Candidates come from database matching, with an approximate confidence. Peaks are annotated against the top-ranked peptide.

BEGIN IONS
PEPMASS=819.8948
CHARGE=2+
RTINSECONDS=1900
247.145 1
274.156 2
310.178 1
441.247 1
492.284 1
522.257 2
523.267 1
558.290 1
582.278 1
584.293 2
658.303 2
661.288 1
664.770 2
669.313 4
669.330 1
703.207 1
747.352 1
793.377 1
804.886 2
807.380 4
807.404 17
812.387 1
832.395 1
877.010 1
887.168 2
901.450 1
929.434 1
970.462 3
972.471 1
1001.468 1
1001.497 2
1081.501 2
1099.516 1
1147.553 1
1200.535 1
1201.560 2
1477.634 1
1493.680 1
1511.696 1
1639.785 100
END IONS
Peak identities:
y2	310.18
y5	582.28
y8	807.40
y9	970.46
y10	1099.52
y11	1200.54
b5	669.33
b6	832.40
b7	929.43
b11	1201.56
y10-H2O	1081.50
y13-NH3	1493.68
b2-H2O	274.16
b4-NH3	523.27
a7	901.45
Interpretation: KYFTEYPAGSGQYK, probability 99%
Elemental formula: C77H107N17O23 | Monoisotopic mass: 1637.7726 Da | Mass error: +1.5 ppm | Bond coverage: 8 of 13 | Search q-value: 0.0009 | Precursor neutral mass: 1637.775 Da

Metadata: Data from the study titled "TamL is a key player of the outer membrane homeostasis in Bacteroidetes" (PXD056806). Sample from Flavobacterium johnsoniae. The sample: medium: CYE medium. The proteins were cleaved with trypsin. Measured on timsTOF Pro.